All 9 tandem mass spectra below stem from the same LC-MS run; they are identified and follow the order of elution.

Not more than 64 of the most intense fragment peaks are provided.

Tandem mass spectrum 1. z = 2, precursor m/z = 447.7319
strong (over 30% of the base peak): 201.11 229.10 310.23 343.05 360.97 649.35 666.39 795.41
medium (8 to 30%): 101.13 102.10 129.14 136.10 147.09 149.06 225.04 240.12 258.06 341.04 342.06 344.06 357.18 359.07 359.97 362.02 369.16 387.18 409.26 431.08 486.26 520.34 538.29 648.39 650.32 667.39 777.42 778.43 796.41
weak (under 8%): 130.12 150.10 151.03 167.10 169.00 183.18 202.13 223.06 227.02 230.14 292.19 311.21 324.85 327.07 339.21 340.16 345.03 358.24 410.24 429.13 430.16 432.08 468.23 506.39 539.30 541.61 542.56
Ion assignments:
y1 147.09
y2 310.23
y3 409.26
y4 538.29
y5 666.39
y6 795.41
b2 229.10
b3 357.18
b4 486.26
y1-18 129.14
y2-18 292.19
y4-18 520.34
y5-18 648.39
y5-17 649.35
y6-18 777.42
b3-18 339.21
b4-18 468.23
a2 201.11
immonium Y 136.10
b3 13C 358.24
y3 13C 410.24
y4 13C 539.30
y5-17 13C 650.32
y5 13C 667.39
y6-18 13C 778.43
y6 13C 796.41
Proposed peptide: VEQEVYK
Certainty: 0.99
Other contenders: -
Calculated mass: 893.4494 Da; Matched intensity: 53%; Organism: Ruminiclostridium cellulolyticum; Measured neutral mass: 893.449 Da

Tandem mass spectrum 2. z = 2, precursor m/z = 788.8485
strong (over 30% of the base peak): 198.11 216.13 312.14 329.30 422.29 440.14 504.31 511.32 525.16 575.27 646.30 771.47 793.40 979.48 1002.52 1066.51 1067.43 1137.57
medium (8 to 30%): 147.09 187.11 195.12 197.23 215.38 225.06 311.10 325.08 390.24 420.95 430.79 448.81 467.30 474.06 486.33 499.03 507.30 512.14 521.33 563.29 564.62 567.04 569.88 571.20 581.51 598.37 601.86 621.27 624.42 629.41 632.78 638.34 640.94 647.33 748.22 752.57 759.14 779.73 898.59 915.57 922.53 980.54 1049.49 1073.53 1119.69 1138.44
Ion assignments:
y1 147.09
y3 390.24
y4 504.31
y5 575.27
y6 646.30
y7 793.40
y8 922.53
y9 979.48
y10 1066.51
y11 1137.57
b2 225.06
b3 312.14
b4 440.14
b5 511.32
b6 598.37
b10 1002.52
b11 1073.53
y4-18 486.33
y10-17 1049.49
b4-18 422.29
b7-17 638.34
a2 197.23
b5 13C 512.14
y6 13C 647.33
y9 13C 980.54
y10 13C 1067.43
y11 13C 1138.44
Proposed peptide: (-17.03)-QISQASGEM(+15.99)AANNEK
Certainty: 0.99
Other contenders: -
Calculated mass: 1575.6835 Da; Matched intensity: 57%; Organism: Ruminiclostridium cellulolyticum; Measured neutral mass: 1575.682 Da

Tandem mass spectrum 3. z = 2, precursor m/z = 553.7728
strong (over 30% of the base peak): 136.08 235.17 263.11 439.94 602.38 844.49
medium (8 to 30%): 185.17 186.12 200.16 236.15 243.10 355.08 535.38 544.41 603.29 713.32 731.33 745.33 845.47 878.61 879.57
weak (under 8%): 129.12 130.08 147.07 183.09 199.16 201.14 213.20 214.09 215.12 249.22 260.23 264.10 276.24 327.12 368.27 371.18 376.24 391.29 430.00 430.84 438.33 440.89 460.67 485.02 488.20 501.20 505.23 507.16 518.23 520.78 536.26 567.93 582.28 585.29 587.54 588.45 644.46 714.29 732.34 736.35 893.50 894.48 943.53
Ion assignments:
y1 147.07
y2 276.24
y3 391.29
y6 731.33
y7 844.49
b2 263.11
b3 376.24
y1-18 129.12
y5-17 585.29
y6-18 713.32
a2 235.17
y5 or b5 602.38
y6 13C 732.34
y7 13C 845.47
Proposed peptide: YVIEPNDEK
Certainty: 0.99
Other contenders: -
Calculated mass: 1105.5292 Da; Matched intensity: 44%; Organism: Ruminiclostridium cellulolyticum; Measured neutral mass: 1105.531 Da

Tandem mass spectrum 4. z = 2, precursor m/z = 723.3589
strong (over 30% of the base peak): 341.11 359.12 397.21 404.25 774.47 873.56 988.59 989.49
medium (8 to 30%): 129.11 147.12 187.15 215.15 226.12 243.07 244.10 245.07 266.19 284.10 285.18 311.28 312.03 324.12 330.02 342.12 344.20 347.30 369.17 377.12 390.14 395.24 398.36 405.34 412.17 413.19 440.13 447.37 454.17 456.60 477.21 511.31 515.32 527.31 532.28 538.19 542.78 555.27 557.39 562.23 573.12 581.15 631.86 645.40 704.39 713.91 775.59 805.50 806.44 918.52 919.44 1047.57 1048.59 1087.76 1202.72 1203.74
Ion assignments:
y1 147.12
y3 347.30
y4 404.25
y5 532.28
y6 645.40
y7 774.47
y8 873.56
y9 988.59
y10 1087.76
y11 1202.72
b2 244.10
b3 359.12
b5 573.12
y1-18 129.11
y5-17 515.32
b2-18 226.12
b3-18 341.11
b4-18 440.13
b5-18 555.27
y4 13C 405.34
y7 13C 775.59
y9 13C 989.49
y11 13C 1203.74
Proposed peptide: ENDVDVEIQGTVK
Certainty: 0.99
Other contenders: -
Calculated mass: 1444.7046 Da; Matched intensity: 53%; Organism: Ruminiclostridium cellulolyticum; Measured neutral mass: 1444.703 Da

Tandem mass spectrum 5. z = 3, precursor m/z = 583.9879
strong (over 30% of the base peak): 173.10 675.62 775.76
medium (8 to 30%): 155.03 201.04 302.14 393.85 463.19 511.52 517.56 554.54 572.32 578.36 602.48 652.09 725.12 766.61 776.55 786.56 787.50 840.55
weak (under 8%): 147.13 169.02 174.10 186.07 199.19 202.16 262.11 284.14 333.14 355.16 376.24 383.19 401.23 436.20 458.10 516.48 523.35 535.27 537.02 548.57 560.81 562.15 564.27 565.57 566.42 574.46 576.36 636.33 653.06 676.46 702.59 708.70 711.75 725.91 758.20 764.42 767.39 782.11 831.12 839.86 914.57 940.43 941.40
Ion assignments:
y1 147.13
y2 262.11
y3 376.24
y4 463.19
y5 576.36
y7 786.56
y7^2 393.85
y8 914.57
y12^2 675.62
y13^2 725.12
y14^2 775.76
y14^3 517.56
b2 201.04
b3 302.14
b4 401.23
y14-18^2 766.61
b3-18 284.14
a2 173.10
precursor-18^3 578.36
y7 13C 787.50
Proposed peptide: AETVGQHLKPLLSNDK
Certainty: 0.99
Other contenders: -
Calculated mass: 1748.9421 Da; Matched intensity: 59%; Organism: Ruminiclostridium cellulolyticum; Measured neutral mass: 1748.942 Da

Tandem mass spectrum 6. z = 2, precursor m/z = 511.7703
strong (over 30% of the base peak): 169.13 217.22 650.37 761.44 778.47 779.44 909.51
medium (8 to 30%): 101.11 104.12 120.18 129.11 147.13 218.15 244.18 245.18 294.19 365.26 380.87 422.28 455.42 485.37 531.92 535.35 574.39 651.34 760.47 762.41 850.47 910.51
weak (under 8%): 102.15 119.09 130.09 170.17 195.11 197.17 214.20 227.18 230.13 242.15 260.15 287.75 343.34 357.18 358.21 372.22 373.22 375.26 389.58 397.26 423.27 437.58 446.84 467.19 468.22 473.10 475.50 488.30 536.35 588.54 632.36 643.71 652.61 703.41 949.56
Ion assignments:
y1 147.13
y2 294.19
y3 365.26
y4 422.28
y5 535.35
y6 650.37
y7 778.47
y8 909.51
y8^2 455.42
b2 245.18
b3 373.22
b4 488.30
y1-18 129.11
y6-18 632.36
y7-18 760.47
y7-17 761.44
y7-18^2 380.87
b2-18 227.18
a2 217.22
immonium M 104.12
immonium F 120.18
y4 13C 423.27
y5 13C 536.35
y6 13C 651.34
y7-17 13C 762.41
y7 13C 779.44
y8 13C 910.51
Proposed peptide: LMQDIGAFK
Certainty: 0.99
Other contenders: -
Calculated mass: 1021.5267 Da; Matched intensity: 65%; Organism: Ruminiclostridium cellulolyticum; Measured neutral mass: 1021.526 Da

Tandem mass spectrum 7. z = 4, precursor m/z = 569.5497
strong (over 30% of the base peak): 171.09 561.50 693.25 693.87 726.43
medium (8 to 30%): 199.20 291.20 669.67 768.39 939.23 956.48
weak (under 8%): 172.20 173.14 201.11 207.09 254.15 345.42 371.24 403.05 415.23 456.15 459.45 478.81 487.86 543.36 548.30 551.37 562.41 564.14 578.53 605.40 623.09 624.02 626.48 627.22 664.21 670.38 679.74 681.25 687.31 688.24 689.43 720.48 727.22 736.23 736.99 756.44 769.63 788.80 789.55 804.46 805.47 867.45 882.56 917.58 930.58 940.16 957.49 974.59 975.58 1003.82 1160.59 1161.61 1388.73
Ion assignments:
y7 804.46
y8 917.58
y9 974.59
y17^2 939.23
y18^2 1003.82
y18^3 669.67
y19^3 693.25
y20^3 726.43
b2 199.20
y5-18 543.36
y9-18 956.48
a2 171.09
y10^2 or y5 561.50
y7 13C 805.47
y9-18 13C 957.49
Proposed peptide: VVAENADRLADFGLDKPSMVK
Certainty: 0.99
Other contenders: -
Calculated mass: 2274.1678 Da; Matched intensity: 50%; Organism: Ruminiclostridium cellulolyticum; Measured neutral mass: 2274.170 Da

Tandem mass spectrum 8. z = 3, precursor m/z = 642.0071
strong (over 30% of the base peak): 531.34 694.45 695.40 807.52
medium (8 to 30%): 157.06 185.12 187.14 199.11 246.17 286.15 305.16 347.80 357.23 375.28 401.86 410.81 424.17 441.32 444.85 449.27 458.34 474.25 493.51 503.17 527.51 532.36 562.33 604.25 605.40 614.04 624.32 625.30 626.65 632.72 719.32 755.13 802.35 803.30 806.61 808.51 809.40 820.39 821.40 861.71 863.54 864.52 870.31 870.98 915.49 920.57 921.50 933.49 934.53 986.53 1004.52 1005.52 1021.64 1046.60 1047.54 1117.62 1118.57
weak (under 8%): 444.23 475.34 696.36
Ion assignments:
y2 246.17
y3 375.28
y4 474.25
y5 531.34
y6 694.45
y6^2 347.80
y7 807.52
y8 920.57
y9 1021.64
b2 185.12
b7 625.30
b10 1004.52
b11 1117.62
y3-18 357.23
b10-18 986.53
a2 157.06
y5 13C 532.36
y6 13C 695.40
y7 13C 808.51
y8 13C 921.50
b10 13C 1005.52
b11 13C 1118.57
Proposed peptide: IAPGTANYDTLLYGVEVK
Certainty: 0.99
Other contenders: -
Calculated mass: 1922.9989 Da; Matched intensity: 51%; Organism: Ruminiclostridium cellulolyticum; Measured neutral mass: 1922.999 Da

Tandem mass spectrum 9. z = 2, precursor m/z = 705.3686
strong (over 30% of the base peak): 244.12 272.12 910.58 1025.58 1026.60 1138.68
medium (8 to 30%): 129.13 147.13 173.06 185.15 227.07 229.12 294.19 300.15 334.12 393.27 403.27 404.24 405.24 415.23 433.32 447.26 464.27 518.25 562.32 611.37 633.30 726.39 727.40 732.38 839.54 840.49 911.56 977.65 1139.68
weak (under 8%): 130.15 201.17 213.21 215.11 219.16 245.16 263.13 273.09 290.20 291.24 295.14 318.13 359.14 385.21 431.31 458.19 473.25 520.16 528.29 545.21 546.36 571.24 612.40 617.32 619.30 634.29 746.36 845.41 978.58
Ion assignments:
y1 147.13
y2 294.19
y3 393.27
y4 464.27
y5 611.37
y6 726.39
y7 839.54
y8 910.58
y9 1025.58
y10 1138.68
y11^2 619.30
b2 173.06
b3 272.12
b4 385.21
b6 571.24
y1-18 129.13
y4-17 447.26
a3 244.12
y5 13C 612.40
y6 13C 727.40
y7 13C 840.49
y8 13C 911.56
y9 13C 1026.60
y10 13C 1139.68
Proposed peptide: DGVIDALDFAVFK
Certainty: 0.99
Other contenders: -
Calculated mass: 1408.7238 Da; Matched intensity: 66%; Organism: Ruminiclostridium cellulolyticum; Measured neutral mass: 1408.723 Da

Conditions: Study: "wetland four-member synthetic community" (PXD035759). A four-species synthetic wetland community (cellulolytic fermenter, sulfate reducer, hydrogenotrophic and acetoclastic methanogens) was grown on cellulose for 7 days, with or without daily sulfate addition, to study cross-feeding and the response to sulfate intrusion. Sample conditions: organism: Ruminiclostridium cellulolyticum + Desulfovibrio vulgaris + Methanospirillum hungatei + Methanosaeta concilii; strain: H10 + Hildenborough + JF-1 + GP6; material: cells (quad-culture cell pellet); medium: modified VM medium with 10 g/L cellulose. Digestion was done with trypsin. MS instrument: LTQ Orbitrap Elite | fragmentation: HCD. Fragment masses are of low resolution, good to about 0.5 m/z.